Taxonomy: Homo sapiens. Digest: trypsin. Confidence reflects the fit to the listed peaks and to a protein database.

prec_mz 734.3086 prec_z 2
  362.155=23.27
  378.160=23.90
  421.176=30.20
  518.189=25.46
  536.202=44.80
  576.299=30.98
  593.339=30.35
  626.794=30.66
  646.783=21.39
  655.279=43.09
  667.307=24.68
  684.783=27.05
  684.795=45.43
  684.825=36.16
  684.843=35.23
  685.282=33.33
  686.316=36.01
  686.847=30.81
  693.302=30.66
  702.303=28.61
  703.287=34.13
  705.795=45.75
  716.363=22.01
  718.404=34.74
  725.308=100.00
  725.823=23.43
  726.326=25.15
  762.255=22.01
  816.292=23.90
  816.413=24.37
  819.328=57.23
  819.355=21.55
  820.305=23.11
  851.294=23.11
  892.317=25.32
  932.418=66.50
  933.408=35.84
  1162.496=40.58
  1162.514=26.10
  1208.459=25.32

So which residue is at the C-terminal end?
That is lysine (K).

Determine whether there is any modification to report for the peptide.
Yes: oxidation on M3 and phosphorylation on Y7.

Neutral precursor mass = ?
Mass (neutral) 1466.603 Da, computed as (m/z − 1.00728) × 2.

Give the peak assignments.
y5 = 576.299, y6 = 819.328, y7 = 932.418, y9 = 1162.496, y10^2 = 655.279, y11^2 = 705.795, b5 = 536.202, b7 = 892.317, b5-H2O = 518.189, precursor-CH4SO^2 = 702.303, precursor-H2O^2 = 725.308

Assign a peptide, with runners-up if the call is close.
GTM(+15.99)TEIY(+79.97)NDLSK - very high, 99%

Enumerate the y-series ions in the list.
y5, y6, y7, y9, y10 and y11.

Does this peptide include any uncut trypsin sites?
Missed sites: 0.